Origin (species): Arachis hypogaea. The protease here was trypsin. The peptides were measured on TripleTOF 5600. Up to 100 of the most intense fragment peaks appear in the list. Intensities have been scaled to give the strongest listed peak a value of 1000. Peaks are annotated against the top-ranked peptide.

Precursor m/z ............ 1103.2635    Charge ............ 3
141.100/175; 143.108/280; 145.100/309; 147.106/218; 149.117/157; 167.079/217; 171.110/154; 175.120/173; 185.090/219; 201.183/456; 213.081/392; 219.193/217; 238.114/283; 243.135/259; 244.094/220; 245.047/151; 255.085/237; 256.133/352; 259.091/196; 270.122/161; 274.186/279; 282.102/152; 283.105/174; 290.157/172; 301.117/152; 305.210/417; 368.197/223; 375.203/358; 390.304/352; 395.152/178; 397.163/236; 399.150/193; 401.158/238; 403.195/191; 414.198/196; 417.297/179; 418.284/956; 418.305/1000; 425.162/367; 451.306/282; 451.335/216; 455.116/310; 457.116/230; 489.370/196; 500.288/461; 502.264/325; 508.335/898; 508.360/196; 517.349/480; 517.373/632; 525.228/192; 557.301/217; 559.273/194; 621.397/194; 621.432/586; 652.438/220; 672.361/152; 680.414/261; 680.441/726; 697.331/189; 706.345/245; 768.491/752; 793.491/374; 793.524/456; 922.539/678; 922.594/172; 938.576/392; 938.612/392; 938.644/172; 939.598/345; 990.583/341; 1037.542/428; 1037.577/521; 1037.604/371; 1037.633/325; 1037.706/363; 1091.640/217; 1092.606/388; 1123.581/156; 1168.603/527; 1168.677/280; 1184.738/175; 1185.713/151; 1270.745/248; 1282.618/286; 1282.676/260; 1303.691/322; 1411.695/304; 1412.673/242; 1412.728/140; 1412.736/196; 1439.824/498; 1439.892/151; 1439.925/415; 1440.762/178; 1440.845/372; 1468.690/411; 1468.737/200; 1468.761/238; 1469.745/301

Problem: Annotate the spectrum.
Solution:
ion	m/z
y2+	508.34
y3+	621.43
y4+	768.49
y6+	938.61
y8+	1184.74
b2+	517.37
b3+	680.44
b4+	793.52
b5+	922.54
b6+	1037.58
b7+	1168.60
b8+	1282.68
b9+	1411.70
b10+	1468.74
a1+	390.30
a2+	489.37
a3+	652.44
internal NEG-H2O	283.11
internal NEG	301.12
internal AFVG	375.20
internal NEGL	414.20
internal PSAFV	502.26
b10+ isotope	1469.75

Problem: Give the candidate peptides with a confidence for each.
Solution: (+304.21)-IVYIEDMNEGLESAPSAFVGLFLGK(+304.21) (prob. 0.99)